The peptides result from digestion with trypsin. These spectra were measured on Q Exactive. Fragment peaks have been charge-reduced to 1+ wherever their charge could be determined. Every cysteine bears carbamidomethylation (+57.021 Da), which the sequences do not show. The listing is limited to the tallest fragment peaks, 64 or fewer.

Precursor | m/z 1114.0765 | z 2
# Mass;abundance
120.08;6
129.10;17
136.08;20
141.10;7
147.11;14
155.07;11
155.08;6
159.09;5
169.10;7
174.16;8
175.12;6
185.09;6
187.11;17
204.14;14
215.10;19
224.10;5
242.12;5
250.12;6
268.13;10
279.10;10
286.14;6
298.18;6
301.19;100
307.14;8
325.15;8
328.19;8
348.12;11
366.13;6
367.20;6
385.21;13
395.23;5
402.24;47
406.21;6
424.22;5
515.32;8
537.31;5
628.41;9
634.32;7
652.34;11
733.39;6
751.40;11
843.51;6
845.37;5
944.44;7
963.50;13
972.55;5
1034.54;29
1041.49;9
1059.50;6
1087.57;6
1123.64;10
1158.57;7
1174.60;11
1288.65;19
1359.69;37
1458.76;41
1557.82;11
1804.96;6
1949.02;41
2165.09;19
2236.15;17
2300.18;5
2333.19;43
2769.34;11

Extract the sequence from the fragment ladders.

For the precursor at m/z 1114.0765 in charge state 2+, the neutral mass is 2226.138 Da.

y-ion ladder, read starting at the C-terminus, from H2O plus a proton (19.018):
y1 147.11: +128.09 = K
y2 204.14: +57.03 = G
y3 301.19: +97.05 = P
y4 402.24: +101.05 = T
y5 515.32: +113.08 = L/I
y6 628.41: +113.09 = L/I
y 972.55: +344.14 = a gap of unknown composition
y 1087.57: +115.02 = D
y 1174.60: +87.03 = S
y 1288.65: +114.05 = N
y 1359.69: +71.04 = A
y 1458.76: +99.07 = V
y 1557.82: +99.06 = V
End of the y ladder to MH+: 669.33 = a gap of unknown composition

Take a proton (1.007) as the start and read the b series from the N-terminus:
b2 215.10: +214.09 = tentatively D + V, order unknown
b3 328.19: +113.09 = L/I
b4 385.21: +57.02 = G

Given the precursor mass, the b ion at 385.21 and the y ion at 1557.82 break bonds that are 285.12 apart: a gap of unknown composition

Partial sequence: [214.09 Da]LG[285.12 Da]VVANSD[344.14 Da]LLTPGK. I and L are not distinguished.

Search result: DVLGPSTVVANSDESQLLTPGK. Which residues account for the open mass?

DV accounts for the 214.09 gap (calc. 214.095).
PST accounts for the 285.12 gap (calc. 285.132).
ESQ accounts for the 344.14 gap (calc. 344.133).
The whole peptide comes to 2226.138 Da, against 2226.138 measured.

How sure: 99%
Peak annotations: 129.10 = y1-H2O, 147.11 = y1, 155.08 = GP internal, 185.09 = PS internal, 187.11 = a2, 204.14 = y2, 215.10 = b2, 224.10 = GPS-H2O internal, 242.12 = GPS internal, 268.13 = PST-H2O internal, 286.14 = PST internal, 301.19 = y3, 328.19 = b3, 367.20 = b4-H2O, 385.21 = b4, 402.24 = y4, 515.32 = y5, 628.41 = y6, 652.34 = b7-H2O, 751.40 = b8-H2O, 972.55 = y9, 1087.57 = y10, 1174.60 = y11, 1288.65 = y12, 1359.69 = y13, 1458.76 = y14, 1557.82 = y15